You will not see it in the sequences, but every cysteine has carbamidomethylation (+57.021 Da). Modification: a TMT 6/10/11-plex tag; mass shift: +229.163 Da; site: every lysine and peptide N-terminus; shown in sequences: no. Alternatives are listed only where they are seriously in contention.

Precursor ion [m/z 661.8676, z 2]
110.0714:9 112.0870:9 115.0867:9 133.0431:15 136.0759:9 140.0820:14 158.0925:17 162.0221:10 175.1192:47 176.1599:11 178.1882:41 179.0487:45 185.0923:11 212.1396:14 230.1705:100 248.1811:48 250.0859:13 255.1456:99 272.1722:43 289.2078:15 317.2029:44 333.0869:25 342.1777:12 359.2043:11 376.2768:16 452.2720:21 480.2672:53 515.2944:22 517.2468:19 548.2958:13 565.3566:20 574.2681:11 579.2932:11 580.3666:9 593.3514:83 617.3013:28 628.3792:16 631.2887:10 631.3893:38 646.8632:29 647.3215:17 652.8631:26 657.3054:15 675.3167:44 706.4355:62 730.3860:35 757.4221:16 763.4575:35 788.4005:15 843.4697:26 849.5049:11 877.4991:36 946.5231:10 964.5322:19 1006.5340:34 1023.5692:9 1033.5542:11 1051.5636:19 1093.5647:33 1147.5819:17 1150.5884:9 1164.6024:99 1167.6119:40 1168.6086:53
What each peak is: imm(R-NH3) (112.09), imm(Y) (136.08), y1-NH3 (158.09), y1 (175.12), int. SP (185.09), tag ion (230.17), y2-NH3 (255.15), y2 (272.17), a1 (289.21), b1 (317.20), y3-NH3 (342.18), y3 (359.20), a2 (452.27), b2 (480.27), a3 (565.36), b3 (593.35), y6 (617.30), prec-H2O++ (652.86), b4 (706.44), y7 (730.39), b5 (763.46), y8 (843.47), a6 (849.50), b6 (877.50), b7-H2O (946.52), b7 (964.53), y9 (1006.53), a8 (1023.57), b8-H2O (1033.55), b8 (1051.56)
Possible peptides:
1. SYLLGNSSPR	confident
Elemental formula: C55[13C]4H96N15[15N]O18; Calculated monoisotopic mass: 1321.7193 Da; Error: +1.0 ppm; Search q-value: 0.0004; From protein: Prelamin-A/C (LMNA, P02545); Residues: 645-654; Taxon: Homo sapiens

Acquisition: Sample species: Homo sapiens. Proteolysis was carried out with trypsin. Which instrument and fragmentation? Q Exactive and HCD.